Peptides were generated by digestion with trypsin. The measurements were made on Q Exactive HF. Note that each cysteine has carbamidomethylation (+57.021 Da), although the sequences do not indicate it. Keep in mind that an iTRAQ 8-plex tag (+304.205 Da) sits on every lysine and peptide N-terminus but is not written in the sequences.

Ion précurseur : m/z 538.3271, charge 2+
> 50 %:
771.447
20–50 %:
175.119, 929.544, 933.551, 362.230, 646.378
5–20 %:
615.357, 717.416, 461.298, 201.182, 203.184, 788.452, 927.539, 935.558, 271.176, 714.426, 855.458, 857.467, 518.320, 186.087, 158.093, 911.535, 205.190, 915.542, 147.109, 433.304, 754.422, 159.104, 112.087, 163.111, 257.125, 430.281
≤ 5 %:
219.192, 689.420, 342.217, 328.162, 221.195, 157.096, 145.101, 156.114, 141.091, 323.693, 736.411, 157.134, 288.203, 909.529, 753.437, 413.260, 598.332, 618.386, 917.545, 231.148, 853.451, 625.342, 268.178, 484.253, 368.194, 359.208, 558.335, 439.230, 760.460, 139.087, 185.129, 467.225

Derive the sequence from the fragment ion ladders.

The precursor at m/z 538.3271 with charge 2+ has a neutral mass of 1074.640 Da.

y series read C-terminus first; origin at water plus a proton (19.018):
y1 175.119: +156.101 = R
y2 288.203: +113.084 = L/I
y4 430.281: +142.078 = possibly A + A
y5 558.335: +128.054 = Q
y6 615.357: +57.022 = G
y7 714.426: +99.069 = V
Mass difference, last y ion to MH+: 361.22 = G with the terminal +304.21

We read the b series from the N-terminus, starting from a proton (1.007):
b1 362.230: +361.223 = G with the terminal +304.21
b2 461.298: +99.068 = V
b3 518.320: +57.022 = G
b4 646.378: +128.058 = Q
b5 717.416: +71.038 = A
b6 788.452: +71.036 = A
Remainder from the last b ion to MH+ minus water: 269.18 = a gap that fits L/I + R (order open)

So the match is GVGQAAIR, and its mass works out to 1074.645 Da. The mass differences alone cannot distinguish L from I.

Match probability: 0.99
Peaks accounted for: 112.087: imm R-NH3, 158.093: y1-NH3, 175.119: y1, 257.125: internal GQA, 271.176: y2-NH3, 288.203: y2, 328.162: internal GQAA, 342.217: y3-NH3, 362.230: b1, 430.281: y4, 433.304: a2, 461.298: b2, 518.320: b3, 558.335: y5, 598.332: y6-NH3, 615.357: y6, 618.386: a4, 646.378: b4, 689.420: a5, 714.426: y7, 717.416: b5, 760.460: a6, 788.452: b6